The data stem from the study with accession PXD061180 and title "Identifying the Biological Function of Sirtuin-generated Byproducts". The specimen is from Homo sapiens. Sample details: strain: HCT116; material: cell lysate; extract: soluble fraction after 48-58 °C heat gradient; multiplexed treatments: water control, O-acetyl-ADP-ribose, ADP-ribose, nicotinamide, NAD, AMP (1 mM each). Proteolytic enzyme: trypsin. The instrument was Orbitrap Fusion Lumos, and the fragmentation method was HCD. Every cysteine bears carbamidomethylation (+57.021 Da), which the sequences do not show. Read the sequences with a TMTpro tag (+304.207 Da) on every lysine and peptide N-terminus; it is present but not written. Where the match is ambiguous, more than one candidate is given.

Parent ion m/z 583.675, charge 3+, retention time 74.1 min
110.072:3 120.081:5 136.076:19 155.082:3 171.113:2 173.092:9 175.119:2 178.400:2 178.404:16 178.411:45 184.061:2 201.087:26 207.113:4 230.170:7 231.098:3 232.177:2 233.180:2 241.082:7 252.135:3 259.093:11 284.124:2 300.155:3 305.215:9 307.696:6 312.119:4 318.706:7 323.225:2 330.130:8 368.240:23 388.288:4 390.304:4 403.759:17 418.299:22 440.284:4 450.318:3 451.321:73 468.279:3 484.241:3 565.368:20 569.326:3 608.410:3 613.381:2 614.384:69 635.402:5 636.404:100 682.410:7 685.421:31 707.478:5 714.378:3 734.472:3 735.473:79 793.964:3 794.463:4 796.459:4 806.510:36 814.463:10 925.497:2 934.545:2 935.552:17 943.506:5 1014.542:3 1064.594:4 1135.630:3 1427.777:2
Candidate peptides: {"IFAVAEEAYK": "99%"}
Formula: C70[13C]14H131N13[15N]4O22; Theoretical neutral mass: 1748.0006 Da; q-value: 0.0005; Peptide ends: one end was not made by the enzyme
Fragment ions:
m/z 636.404: b3
m/z 735.473: b4
m/z 451.321: y1
m/z 614.384: y2
m/z 806.510: b5
m/z 685.421: y3
m/z 201.087: int(AE)
m/z 418.299: b1
m/z 565.368: b2
m/z 136.076: imm(Y)
m/z 935.552: b6
m/z 259.093: int(EE)
m/z 814.463: y4
m/z 173.092: int(AE-CO)
m/z 305.215: cleaved tag
m/z 330.130: int(AEE)
m/z 241.082: int(EE-H2O)
m/z 307.696: y2++
m/z 707.478: a4
m/z 943.506: y5
m/z 120.081: imm(F)
m/z 312.119: int(AEE-H2O)
m/z 390.304: a1
m/z 796.459: y4-H2O
m/z 1064.594: b7
m/z 608.410: a3
m/z 231.098: int(EE-CO)
m/z 300.155: int(VAE)
m/z 1135.630: b8
m/z 1014.542: y6
m/z 171.113: int(AV)
m/z 925.497: y5-H2O